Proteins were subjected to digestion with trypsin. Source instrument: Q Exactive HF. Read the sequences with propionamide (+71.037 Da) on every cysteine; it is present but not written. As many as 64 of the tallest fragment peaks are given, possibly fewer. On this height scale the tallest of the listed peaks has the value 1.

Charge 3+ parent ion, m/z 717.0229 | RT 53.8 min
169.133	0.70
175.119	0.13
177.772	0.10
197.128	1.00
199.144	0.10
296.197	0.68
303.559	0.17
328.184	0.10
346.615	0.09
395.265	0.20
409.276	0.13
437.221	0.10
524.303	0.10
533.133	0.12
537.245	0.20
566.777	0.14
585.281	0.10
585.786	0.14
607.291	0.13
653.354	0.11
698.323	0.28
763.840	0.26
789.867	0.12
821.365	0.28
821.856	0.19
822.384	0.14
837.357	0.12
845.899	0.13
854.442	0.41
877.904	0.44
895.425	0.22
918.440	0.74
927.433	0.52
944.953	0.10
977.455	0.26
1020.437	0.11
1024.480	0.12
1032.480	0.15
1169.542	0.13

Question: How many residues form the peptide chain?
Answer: Number of residues: 20.

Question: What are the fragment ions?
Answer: 175.119 y1 +R; 537.245 y5; 918.440 y9; 1032.480 y10 +N; 1169.542 y11 +H; 585.281 y11^2; 698.323 y13^2 +PE; 763.840 y14^2 +M; 821.365 y15^2 +D; 877.904 y16^2 +I; 927.433 y17^2 +V; 197.128 b2 +VP; 296.197 b3 +V; 395.265 b4 +V; 854.442 y9-CH4SO; 845.899 y16-CH4SO^2; 169.133 a2; 199.144 internal VV; 328.184 internal VID; 585.786 y11^2 iso1

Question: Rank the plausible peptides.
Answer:
* VPVVIDMPEHNPGNLGGTM[+15.9949]R (99%)

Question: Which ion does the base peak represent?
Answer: At m/z 197.128: b2, corresponding to the first 2 residues (VP), charge 1+.

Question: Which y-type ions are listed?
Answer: y1, y5, y9, y10, y11, y13, y14, y15, y16 and y17.

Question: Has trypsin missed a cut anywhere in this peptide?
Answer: Count: 0.